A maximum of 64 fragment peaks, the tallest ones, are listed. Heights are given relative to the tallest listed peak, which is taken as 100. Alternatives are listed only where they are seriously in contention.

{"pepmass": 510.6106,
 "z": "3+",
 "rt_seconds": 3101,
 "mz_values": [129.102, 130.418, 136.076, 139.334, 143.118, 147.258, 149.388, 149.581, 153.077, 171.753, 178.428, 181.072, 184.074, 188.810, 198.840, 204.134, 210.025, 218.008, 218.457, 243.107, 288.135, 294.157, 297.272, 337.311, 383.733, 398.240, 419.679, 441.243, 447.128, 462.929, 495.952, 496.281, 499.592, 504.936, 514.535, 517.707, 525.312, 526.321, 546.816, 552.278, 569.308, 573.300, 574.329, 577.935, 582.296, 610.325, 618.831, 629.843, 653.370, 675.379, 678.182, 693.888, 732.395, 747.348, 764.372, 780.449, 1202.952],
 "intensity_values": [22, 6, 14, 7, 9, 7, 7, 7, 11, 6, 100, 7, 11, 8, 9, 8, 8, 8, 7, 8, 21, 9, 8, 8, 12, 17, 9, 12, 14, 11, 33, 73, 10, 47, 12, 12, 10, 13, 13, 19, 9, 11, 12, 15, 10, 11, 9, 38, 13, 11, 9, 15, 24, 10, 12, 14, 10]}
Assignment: [+43.0058]-HIQNIDIQHLAGK - 85%; else something unlisted - 15%
Mods: carbamylation on the N-terminus | Formula: C66H108N22O20 | Calculated monoisotopic mass: 1528.8110 Da | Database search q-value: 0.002 | Protein: Apolipoprotein B-100 (APOB, P04114) | Neutral mass: 1528.810 Da
Annotation: y1-H2O (129.102); a1 (153.077); b1 (181.072); y2 (204.134); b2 (294.157); y7++ (383.733); y8++ (441.243); precursor-NH3+++ (504.936); y5 (525.312); y11-NH3++ (610.325); y11++ (618.831); y6 (653.370); y12++ (675.379); b6-NH3 (747.348); b6 (764.372)

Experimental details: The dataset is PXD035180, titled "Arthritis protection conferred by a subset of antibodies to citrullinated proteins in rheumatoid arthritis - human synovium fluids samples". In terms of species, the sample is from Homo sapiens. Digested with trypsin. The instrument in this experiment was Orbitrap Fusion Lumos; ions were fragmented by HCD.